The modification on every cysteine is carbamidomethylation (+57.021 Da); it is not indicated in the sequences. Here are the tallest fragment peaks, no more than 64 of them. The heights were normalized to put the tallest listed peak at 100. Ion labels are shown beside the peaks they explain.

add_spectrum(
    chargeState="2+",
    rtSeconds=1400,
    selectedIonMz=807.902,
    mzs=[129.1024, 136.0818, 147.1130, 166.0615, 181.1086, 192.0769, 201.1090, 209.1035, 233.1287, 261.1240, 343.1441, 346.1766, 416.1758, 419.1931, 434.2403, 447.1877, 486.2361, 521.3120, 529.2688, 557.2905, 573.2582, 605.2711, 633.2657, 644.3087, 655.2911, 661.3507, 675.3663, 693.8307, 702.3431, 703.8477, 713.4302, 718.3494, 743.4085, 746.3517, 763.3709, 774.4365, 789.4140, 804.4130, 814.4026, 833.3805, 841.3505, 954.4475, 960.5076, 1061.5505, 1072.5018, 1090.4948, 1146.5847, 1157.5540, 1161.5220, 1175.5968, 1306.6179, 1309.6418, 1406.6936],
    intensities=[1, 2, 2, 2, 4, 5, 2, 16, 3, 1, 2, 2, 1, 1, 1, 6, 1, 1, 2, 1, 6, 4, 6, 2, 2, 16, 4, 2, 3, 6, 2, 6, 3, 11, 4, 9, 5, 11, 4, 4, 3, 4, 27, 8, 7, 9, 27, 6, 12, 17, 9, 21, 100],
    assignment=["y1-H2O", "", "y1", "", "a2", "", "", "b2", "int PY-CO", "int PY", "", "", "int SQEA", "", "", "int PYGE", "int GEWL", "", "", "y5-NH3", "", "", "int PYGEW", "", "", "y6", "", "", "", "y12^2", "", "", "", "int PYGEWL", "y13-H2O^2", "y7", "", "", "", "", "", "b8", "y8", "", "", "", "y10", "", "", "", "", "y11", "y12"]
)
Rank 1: AHPYGEWLSQEAVK [99%]
Modifications: none
Chemical formula: C74H107N19O22
Calculated mass: 1613.7838 Da
Matched intensity: 64%
Bonds covered: 7 of 13
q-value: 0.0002
Precursor neutral mass: 1613.789 Da
Residues whose order the peaks leave open: A1-H2, G5-E6, S9-V13

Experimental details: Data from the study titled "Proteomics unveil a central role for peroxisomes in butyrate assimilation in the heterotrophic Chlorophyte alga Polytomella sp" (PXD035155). The material is from Polytomella sp. SAG 198.80. Sample details: strain: SAG 198.80; material: cells; medium: HBP medium with butyrate (1 gC/L); time: exponential growth phase. Proteins were subjected to digestion with trypsin. Data were collected on Q Exactive HF.